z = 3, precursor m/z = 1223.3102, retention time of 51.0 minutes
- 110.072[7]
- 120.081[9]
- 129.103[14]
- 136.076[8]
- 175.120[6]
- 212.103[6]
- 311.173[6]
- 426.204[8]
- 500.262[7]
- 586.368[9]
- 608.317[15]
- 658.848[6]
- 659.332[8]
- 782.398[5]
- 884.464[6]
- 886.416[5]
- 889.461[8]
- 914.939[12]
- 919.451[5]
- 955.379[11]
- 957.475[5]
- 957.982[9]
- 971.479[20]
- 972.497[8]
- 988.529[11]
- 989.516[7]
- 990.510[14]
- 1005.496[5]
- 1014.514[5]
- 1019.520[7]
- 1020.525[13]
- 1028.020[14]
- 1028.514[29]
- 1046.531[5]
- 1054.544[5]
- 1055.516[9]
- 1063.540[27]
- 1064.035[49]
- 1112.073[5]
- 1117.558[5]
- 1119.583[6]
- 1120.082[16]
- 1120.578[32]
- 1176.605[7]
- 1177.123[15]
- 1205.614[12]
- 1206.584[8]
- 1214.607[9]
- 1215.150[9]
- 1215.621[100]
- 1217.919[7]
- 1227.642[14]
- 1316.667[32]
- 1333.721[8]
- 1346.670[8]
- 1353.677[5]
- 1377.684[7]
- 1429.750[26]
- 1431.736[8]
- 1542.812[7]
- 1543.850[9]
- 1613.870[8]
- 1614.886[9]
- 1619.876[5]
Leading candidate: YKHAFELVENDPNVDGLLAILTPQGMTDALGVAR [fairly confident]
Formula: C163H259N43O51S
Calculated mass: 3666.8716 Da
Mass error: +10.1 ppm
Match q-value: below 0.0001
Source protein: acetate--CoA ligase (ADP-forming) (acd, Q6M0L7)
Protein positions: 359-392
Measured neutral mass: 3666.909 Da
Order not fixed by the main ion series: Y1-A4, F5-L7, N10-D15, P23-Q24, G25-D28, A29-A33
Fragment assignments: 175.120 y1+ | 586.368 y6+ | 990.510 y10+ | 1215.621 y12+ | 608.317 y12++ | 1316.667 y13+ | 658.848 y13++ | 1429.750 y14+ | 1542.812 y15+ | 1613.870 y16+ | 500.262 b4+ | 889.461 b7+ | 988.529 b8+ | 1117.558 b9+ | 886.416 b15++ | 914.939 b16++ | 971.479 b17++ | 1028.020 b18++ | 1063.540 b19++ | 1120.082 b20++ | 1176.605 b21++ | 972.497 y10-H2O+ | 1214.607 b10-NH3+ | 1054.544 b19-H2O++ | 212.103 PN internal | 311.173 PNV internal | 110.072 imm H | 120.081 imm F | 136.076 imm Y | 1028.514 b18++ 13C | 1064.035 b19++ 13C | 1120.578 b20++ 13C | 1614.886 y16+ 13C

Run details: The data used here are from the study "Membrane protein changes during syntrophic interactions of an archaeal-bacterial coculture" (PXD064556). Species listed for the study: Nitratidesulfovibrio vulgaris str. Hildenborough and Methanococcus maripaludis S2. The peptides result from digestion with trypsin. Spectra were acquired by HCD fragmentation; the instrument was Orbitrap Exploris 480.